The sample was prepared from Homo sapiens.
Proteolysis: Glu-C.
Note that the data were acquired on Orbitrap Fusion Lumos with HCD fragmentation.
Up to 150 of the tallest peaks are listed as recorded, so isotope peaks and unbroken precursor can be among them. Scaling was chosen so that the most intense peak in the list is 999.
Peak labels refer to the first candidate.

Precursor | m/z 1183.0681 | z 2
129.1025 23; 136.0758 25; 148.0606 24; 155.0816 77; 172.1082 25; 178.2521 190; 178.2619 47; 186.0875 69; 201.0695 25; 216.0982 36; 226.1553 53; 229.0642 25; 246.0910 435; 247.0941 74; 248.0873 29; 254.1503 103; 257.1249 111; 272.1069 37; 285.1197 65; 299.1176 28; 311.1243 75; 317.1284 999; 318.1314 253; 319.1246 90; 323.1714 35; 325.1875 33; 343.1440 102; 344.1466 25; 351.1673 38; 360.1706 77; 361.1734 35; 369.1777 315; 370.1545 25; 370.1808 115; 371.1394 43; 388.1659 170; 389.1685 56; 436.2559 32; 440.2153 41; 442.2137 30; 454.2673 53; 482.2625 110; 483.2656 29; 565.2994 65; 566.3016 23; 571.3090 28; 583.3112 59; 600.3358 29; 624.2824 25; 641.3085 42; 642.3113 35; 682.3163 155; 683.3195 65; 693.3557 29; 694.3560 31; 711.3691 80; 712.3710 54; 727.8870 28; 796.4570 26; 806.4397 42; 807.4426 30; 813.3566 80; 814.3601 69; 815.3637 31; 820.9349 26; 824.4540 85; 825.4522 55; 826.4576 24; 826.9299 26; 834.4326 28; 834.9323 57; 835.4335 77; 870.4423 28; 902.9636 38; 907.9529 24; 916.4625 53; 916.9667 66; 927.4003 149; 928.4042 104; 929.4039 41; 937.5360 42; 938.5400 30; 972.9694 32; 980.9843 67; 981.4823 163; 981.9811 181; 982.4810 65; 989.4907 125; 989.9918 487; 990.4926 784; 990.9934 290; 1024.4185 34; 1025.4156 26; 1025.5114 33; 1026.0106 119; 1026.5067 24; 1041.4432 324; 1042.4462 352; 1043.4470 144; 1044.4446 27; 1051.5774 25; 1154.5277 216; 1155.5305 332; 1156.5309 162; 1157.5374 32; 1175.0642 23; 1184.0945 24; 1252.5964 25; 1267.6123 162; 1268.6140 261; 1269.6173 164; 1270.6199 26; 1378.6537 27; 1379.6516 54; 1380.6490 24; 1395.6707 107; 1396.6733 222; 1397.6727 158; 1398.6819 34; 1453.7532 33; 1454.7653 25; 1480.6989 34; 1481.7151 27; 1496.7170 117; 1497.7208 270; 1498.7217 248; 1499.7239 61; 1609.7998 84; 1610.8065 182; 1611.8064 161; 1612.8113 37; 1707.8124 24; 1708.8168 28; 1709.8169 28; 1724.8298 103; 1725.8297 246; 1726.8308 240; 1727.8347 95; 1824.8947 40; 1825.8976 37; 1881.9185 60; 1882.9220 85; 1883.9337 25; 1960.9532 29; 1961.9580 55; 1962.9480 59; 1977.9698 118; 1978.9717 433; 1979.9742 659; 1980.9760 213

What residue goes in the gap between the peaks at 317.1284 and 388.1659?
The distance between the peaks is 71.0375, which fits the residue mass of alanine (A), 71.0371.

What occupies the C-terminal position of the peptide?
Glutamate, symbol E.

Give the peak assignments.
148.0606 → y1 +E
311.1243 → y2 +Y
682.3163 → y5 +RSQ
813.3566 → y6 +M
927.4003 → y7 +N
1041.4432 → y8 +N
1154.5277 → y9 +L
1267.6123 → y10 +L
1395.6707 → y11 +Q
1496.7170 → y12 +T
1609.7998 → y13 +L
1724.8298 → y14 +D
1977.9698 → y17 +PGV
989.4907 → y17 2+
246.0910 → b2 +MN
317.1284 → b3 +A
388.1659 → b4 +A
641.3085 → b7 +PGV
1024.4185 → y8-NH3
1378.6537 → y11-NH3
1707.8124 → y14-NH3
1960.9532 → y17-NH3
980.9843 → y17-NH3 2+
229.0642 → b2-NH3
299.1176 → b3-H2O
370.1545 → b4-H2O
371.1394 → b4-NH3
624.2824 → b7-NH3
360.1706 → a4
254.1503 → internal PGV
257.1249 → internal NAA
325.1875 → internal APGV
369.1777 → internal PGVD
482.2625 → internal PGVDL
583.3112 → internal PGVDLT
136.0758 → immonium Y
247.0941 → b2 13C
318.1314 → b3 13C
361.1734 → a4 13C
370.1808 → internal PGVD 13C
389.1685 → b4 13C
483.2656 → internal PGVDL 13C
642.3113 → b7 13C
683.3195 → y5 13C
814.3601 → y6 13C
815.3637 → y6 13C2
928.4042 → y7 13C
929.4039 → y7 13C2
1025.4156 → y8-NH3 13C
1042.4462 → y8 13C
1043.4470 → y8 13C2
1044.4446 → y8 13C3
1708.8168 → y14-NH3 13C
1709.8169 → y14-NH3 13C2
1961.9580 → y17-NH3 13C
1962.9480 → y17-NH3 13C2

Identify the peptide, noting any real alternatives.
MNAAPGVDLTQLLNNMRSQYE
Reliability: 99%

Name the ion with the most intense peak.
For m/z 317.1284, the assignment is b3: the first 3 residues (MNA), charge 1+.

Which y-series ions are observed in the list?
y1, y2, y5, y6, y7, y8, y9, y10, y11, y12, y13, y14 and y17.